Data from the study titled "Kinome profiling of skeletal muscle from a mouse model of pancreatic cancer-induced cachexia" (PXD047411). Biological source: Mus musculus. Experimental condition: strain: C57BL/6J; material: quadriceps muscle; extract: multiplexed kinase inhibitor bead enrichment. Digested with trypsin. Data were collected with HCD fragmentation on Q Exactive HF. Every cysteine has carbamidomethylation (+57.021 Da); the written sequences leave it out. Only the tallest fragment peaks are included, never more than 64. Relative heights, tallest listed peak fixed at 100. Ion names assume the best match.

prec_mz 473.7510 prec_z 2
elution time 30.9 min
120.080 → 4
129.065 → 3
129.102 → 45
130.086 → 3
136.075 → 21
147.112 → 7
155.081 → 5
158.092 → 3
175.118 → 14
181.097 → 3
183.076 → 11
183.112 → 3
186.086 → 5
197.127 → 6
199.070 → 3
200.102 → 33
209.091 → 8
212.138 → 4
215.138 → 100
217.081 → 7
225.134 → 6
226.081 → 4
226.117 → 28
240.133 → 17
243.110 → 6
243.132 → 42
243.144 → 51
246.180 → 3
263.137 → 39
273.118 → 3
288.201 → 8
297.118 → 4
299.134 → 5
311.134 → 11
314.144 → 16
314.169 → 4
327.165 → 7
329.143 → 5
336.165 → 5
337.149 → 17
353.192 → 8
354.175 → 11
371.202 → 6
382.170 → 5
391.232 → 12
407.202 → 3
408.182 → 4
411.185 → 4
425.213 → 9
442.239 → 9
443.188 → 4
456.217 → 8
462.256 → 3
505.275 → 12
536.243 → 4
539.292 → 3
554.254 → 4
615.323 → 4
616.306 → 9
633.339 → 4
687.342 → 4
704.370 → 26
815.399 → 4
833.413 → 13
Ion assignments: y2 at 263.137, y3 at 391.232, y4 at 505.275, y5 at 633.339, y6 at 704.370, y7 at 833.413, b2 at 243.132, b3 at 314.169, y5-17 at 616.306, y6-17 at 687.342, y7-18 at 815.399, a2 at 215.138, EAQ-18 internal at 311.134, AQN internal at 314.144, EAQ internal at 329.143, QNK internal at 371.202, AQNK internal at 442.239, EAQN internal at 443.188, imm F at 120.080
Peptide call: IEAQNKPF
Match confidence: 99%
Molecular formula: C43H67N11O13
Mass error: -4.8 ppm
Matched intensity: 44%
Observed mass: 945.487 Da
Termini: one end was not made by the enzyme